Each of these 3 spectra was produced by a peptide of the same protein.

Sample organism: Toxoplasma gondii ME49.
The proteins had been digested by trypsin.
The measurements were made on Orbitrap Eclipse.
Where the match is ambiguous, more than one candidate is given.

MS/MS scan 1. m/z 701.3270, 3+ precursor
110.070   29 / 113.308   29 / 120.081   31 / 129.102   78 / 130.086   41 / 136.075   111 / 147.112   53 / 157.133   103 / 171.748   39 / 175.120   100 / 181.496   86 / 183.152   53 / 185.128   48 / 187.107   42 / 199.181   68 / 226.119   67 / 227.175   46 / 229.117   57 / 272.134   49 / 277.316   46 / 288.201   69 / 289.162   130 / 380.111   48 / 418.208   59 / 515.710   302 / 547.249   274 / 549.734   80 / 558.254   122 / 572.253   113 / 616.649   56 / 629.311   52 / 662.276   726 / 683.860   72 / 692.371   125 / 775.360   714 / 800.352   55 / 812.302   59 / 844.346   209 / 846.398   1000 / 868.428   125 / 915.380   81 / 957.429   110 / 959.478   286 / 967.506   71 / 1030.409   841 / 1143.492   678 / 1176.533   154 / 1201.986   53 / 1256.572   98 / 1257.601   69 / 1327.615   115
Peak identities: 175.120 = y1; 289.162 = y2; 418.208 = y3; 547.249 = y4; 662.276 = y5; 775.360 = y6; 846.398 = y7; 959.478 = y8; 800.352 = b7; 915.380 = b8; 1030.409 = b9; 515.710 = b9++; 1143.492 = b10; 572.253 = b10++; 1256.572 = b11; 1327.615 = b12; 272.134 = y2-NH3; 157.133 = int LA-CO; 185.128 = int LA; 199.181 = int LL-CO; 227.175 = int LL; 229.117 = int DL
Best hit: ADARQEEDDLLALDEENR
Conf.: 99%

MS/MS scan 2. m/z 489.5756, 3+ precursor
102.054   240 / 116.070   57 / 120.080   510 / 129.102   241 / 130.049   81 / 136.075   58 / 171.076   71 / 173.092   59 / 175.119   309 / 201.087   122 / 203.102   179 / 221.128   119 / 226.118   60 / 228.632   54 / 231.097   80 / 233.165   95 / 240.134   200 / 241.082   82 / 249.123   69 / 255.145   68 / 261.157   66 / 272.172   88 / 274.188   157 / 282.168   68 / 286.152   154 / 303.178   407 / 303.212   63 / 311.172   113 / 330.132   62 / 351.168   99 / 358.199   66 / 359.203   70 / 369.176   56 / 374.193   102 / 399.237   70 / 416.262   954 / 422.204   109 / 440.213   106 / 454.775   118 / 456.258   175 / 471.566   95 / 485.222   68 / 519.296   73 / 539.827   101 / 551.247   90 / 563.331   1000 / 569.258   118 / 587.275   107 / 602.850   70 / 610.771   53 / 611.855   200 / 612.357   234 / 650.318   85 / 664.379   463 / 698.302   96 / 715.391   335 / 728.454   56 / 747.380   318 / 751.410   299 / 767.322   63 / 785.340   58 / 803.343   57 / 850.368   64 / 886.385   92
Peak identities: 175.119 = y1; 303.178 = y2; 416.262 = y3; 563.331 = y4; 282.168 = y4++; 664.379 = y5; 751.410 = y6; 803.343 = b7; 286.152 = y2-NH3; 399.237 = y3-NH3; 240.134 = b2-H2O; 311.172 = b3-H2O; 440.213 = b4-H2O; 569.258 = b5-H2O; 698.302 = b6-H2O; 886.385 = b8-H2O; 102.054 = a1; 173.092 = int AE-CO; 201.087 = int AE; 221.128 = int TF-CO; 249.123 = int TF; 330.132 = int AEE; 120.080 = immonium F
Best hit: EKAEEESTFLQR
Conf.: 99%

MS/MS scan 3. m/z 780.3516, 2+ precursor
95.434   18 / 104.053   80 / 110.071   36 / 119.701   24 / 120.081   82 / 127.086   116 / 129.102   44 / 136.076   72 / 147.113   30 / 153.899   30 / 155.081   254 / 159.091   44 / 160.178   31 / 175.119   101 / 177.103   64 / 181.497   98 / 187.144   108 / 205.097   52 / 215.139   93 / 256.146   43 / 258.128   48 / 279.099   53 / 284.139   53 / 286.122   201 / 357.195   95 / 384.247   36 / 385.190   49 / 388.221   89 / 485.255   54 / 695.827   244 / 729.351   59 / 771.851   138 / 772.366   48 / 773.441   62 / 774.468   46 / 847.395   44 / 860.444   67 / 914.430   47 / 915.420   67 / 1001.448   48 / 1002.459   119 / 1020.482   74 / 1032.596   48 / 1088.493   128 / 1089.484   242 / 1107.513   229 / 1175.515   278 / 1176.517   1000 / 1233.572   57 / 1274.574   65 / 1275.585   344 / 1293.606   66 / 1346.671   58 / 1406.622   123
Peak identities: 175.119 = y1; 485.255 = y3; 914.430 = y6; 1001.448 = y7; 1088.493 = y8; 1175.515 = y9; 1274.574 = y10; 155.081 = b2; 286.122 = b3; 385.190 = b4; 127.086 = a2; 258.128 = a3; 357.195 = a4; 771.851 = prec-NH3++; 104.053 = immonium M; 120.081 = immonium F; 136.076 = immonium Y; 159.091 = immonium W
Best hit: GPMVSSSWQDFYR
Conf.: 99%

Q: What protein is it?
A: LITAF domain-containing protein (TGME49_246220, S8EV43).

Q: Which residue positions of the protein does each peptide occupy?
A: GPMVSSSWQDFYR (170-182), ADARQEEDDLLALDEENR (280-297), EKAEEESTFLQR (365-376).

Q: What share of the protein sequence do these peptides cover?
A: Sequence coverage: 43/812 residues, 5%.